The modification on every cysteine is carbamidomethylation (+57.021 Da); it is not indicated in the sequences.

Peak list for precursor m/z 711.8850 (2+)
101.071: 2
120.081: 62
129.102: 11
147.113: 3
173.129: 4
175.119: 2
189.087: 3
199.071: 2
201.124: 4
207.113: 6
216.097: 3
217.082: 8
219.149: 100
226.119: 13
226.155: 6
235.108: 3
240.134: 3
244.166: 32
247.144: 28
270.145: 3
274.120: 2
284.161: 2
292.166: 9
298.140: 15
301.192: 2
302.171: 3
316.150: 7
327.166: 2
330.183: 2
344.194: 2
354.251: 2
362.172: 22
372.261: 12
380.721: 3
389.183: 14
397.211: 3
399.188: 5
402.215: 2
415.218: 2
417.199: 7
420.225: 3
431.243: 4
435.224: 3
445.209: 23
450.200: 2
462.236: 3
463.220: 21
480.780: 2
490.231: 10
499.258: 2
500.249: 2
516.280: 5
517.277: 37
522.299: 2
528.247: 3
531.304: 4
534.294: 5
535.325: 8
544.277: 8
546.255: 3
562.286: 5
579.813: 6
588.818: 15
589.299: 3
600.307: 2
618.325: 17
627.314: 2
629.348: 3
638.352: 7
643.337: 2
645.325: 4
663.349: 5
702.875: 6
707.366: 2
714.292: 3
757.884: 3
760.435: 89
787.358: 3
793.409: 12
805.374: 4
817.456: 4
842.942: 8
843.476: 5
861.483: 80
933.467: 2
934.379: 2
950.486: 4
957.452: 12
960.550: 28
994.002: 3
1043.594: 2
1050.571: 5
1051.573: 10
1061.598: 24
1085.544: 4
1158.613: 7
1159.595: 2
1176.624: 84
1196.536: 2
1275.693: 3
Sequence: FVDTVTPQYKPK
Probability correct: 99%
Modified residues: none; Monoisotopic mass: 1421.7555 Da; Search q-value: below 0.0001; From protein: ATP synthase subunit d, mitochondrial (KIW84_065019, A0A9D4WBT4); Residues: 110-121; Species: Pisum sativum; Precursor neutral mass: 1421.755 Da; Residues the ladder does not order: P7-Q8
Ion assignments:
219.149,a2
760.435,y6
1176.624,y10
861.483,y7
120.081,imm. F
517.277,internal-PQYK
244.166,y2
247.144,b2
960.550,y8
1061.598,y9
445.209,b4-H2O
362.172,b3
463.220,b4
298.140,internal-VDT-H2O
588.818,y10^2
389.183,internal-PQY
226.119,internal-PQ
372.261,y3
129.102,y1-H2O
490.231,internal-TPQY
292.166,internal-YK
544.277,b5-H2O
535.325,y4
217.082,internal-DT
638.352,y11^2
1158.613,y10-H2O
316.150,internal-VDT
417.199,internal-DTVT
226.155,y2-H2O
702.875,parent-H2O^2
579.813,y10-H2O^2
562.286,b5
534.294,a5
843.476,y7-H2O
531.304,y9^2
201.124,internal-TV
173.129,internal-TV-CO
645.325,b6-H2O
431.243,y7^2
435.224,a4
147.113,y1
380.721,y6^2
629.348,y11-H2O^2
1275.693,y11
302.171,internal-TVT
420.225,internal-QYK
189.087,internal-DT-CO
1159.595,y10-NH3
101.071,imm. Q
199.071,internal-DT-H2O
415.218,internal-VDTV
327.166,internal-TPQ
522.299,y9-H2O^2
354.251,y3-H2O
480.780,y8^2
1043.594,y9-H2O
284.161,internal-TVT-H2O

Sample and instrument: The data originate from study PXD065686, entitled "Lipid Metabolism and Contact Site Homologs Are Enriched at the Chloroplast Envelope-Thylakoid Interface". In terms of species, the sample is from Lathyrus oleraceus. enzyme=trypsin. Instrument | Orbitrap Eclipse.